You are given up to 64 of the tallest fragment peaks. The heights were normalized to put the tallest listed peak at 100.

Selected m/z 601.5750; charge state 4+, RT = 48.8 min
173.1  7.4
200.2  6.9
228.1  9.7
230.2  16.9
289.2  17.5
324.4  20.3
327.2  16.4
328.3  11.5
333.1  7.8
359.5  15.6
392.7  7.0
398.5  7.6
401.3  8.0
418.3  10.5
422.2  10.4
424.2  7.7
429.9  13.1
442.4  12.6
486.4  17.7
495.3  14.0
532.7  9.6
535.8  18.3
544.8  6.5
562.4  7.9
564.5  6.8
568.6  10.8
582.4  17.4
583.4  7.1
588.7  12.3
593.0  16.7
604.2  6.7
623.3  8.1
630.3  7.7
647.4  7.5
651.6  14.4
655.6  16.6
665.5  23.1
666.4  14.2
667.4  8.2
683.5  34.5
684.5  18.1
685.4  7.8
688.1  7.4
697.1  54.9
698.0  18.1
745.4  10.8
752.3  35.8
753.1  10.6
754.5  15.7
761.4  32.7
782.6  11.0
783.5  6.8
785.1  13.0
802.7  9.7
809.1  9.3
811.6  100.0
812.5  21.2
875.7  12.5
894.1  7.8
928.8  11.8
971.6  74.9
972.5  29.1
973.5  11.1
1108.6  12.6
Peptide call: ARVPASTVTQGNLHPETLIEGGR (99%)
Precursor mass error: +1.8 ppm
Bond coverage: 14 of 22
Source protein: Uroporphyrinogen decarboxylase (hemE, A0AAX3WLZ1)
Location: 302-324
Species: Methylorubrum extorquens
Precursor neutral mass: 2402.271 Da
Order not fixed by the main ion series: A1-R2, G11-L13, P15-E16, T17-I19, G21-R23
Peak annotations: 289.2 y3, 418.3 y4, 745.4 y7, 971.6 y9, 486.4 y9^2, 1108.6 y10, 697.1 y13^2, 761.4 y14^2, 811.6 y15^2, 228.1 b2, 327.2 b3, 424.2 b4, 495.3 b5, 582.4 b6, 683.5 b7, 782.6 b8, 442.4 b9^2, 401.3 y4-NH3, 688.1 y13-H2O^2, 665.5 b7-H2O, 200.2 a2, 754.5 a8, 583.4 b6+i, 684.5 b7+i, 783.5 b8+i, 972.5 y9+i

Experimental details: The sample was sourced from Methylorubrum extorquens PA1. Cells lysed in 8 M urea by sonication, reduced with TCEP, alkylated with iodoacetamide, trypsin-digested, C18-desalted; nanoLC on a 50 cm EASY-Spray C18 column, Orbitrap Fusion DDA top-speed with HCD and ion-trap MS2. Recorded for this sample: strain: PA1; material: bacterial cells. The proteins underwent trypsin digestion. Acquisition details: instrument Orbitrap Fusion, fragmentation HCD. The fragment scans are low resolution (about ±0.5 m/z).